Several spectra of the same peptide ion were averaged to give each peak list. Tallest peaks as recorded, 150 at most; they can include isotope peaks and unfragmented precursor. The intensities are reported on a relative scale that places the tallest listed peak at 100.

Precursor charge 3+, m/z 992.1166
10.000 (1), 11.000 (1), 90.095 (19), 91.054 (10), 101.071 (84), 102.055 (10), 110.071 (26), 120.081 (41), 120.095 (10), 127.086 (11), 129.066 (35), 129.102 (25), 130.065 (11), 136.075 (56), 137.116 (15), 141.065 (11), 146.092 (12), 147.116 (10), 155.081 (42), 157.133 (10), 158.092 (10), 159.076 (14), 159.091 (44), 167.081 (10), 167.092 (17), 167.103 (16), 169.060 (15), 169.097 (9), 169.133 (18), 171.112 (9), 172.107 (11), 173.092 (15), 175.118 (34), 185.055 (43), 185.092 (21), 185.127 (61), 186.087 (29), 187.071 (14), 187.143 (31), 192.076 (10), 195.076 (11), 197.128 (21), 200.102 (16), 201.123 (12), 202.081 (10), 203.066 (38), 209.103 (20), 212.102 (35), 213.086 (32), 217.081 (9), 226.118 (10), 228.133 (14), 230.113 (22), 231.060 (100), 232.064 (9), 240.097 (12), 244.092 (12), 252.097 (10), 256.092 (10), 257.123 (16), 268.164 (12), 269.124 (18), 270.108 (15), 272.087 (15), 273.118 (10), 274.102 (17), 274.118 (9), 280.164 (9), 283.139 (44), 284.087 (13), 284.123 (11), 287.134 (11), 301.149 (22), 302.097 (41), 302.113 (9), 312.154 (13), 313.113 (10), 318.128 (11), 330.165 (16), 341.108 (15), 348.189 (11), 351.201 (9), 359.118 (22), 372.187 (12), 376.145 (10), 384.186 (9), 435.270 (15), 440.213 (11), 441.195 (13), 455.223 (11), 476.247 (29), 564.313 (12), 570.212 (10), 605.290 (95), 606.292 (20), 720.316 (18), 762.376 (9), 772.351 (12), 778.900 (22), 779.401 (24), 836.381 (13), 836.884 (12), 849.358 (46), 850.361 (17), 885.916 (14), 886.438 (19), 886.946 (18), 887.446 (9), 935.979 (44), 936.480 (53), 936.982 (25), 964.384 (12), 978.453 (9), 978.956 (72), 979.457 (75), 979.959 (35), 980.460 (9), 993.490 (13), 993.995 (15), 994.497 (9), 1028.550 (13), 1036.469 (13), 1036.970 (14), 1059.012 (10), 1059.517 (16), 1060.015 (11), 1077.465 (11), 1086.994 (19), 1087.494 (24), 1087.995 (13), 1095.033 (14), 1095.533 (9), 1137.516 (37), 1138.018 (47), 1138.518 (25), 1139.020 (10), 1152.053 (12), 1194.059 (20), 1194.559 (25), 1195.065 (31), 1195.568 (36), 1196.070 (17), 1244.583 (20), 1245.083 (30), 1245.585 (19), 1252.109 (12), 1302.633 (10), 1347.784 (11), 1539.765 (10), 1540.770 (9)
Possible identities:
1) DDAGQTLTTDWVQWNR(+10)LDEDEQYR(+10), firm
Molecular formula: C114[13C]12H184N28[15N]8O47; Backbone bonds with an ion: 20 of 23; Protein: Outer membrane protein assembly factor BamC (bamC, P0A903); Protein positions: 135-158
Assignments: 231.060 [b2+]; 605.290 [y4+]; 101.071 [immonium Q]; 979.457 [y14++ 13C]; 978.956 [y14++]; 185.127 [y1+]; 136.075 [immonium Y]; 1138.018 [y17++ 13C]; 849.358 [y6+]; 159.091 [immonium W]; 302.097 [b3+]; 203.066 [a2+]; 1137.516 [y17++]; 1195.568 [y18++ 13C3]; 979.959 [y14++ 13C2]; 1195.065 [y18++ 13C2]; 1245.083 [y19++ 13C]; 476.247 [y3+]; 1194.559 [y18++ 13C]; 1138.518 [y17++ 13C2]; 1087.494 [y16++ 13C]; 359.118 [b4+]; 230.113 [y3-NH3++]; 606.292 [y4+ 13C]; 1244.583 [y19++]; 1194.059 [y18++]; 1245.585 [y19++ 13C2]; 1086.994 [y16++]; 720.316 [y5+]; 269.124 [int GQT-H2O]; 274.102 [a3+]; 850.361 [y6+ 13C]; 257.123 [int AGQ]; 341.108 [b4-H2O+]; 1036.970 [y15++ 13C]; 885.916 [y13++]; 1087.995 [y16++ 13C2]; 284.087 [b3-H2O+]; 836.381 [y12++]; 1036.469 [y15++]; 964.384 [y7+]; 244.092 [int DAG]; 836.884 [y12++ 13C]; 772.351 [y11++]; 1077.465 [y8+]; 287.134 [int GQT]; 318.128 [int TTD]; 348.189 [y2+]; 1139.020 [y17++ 13C3]; 102.055 [immonium E]; 570.212 [b6-H2O+]; 980.460 [y14++ 13C3]; 232.064 [b2+ 13C]

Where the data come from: Source organism: Escherichia coli. Fragmentation = HCD.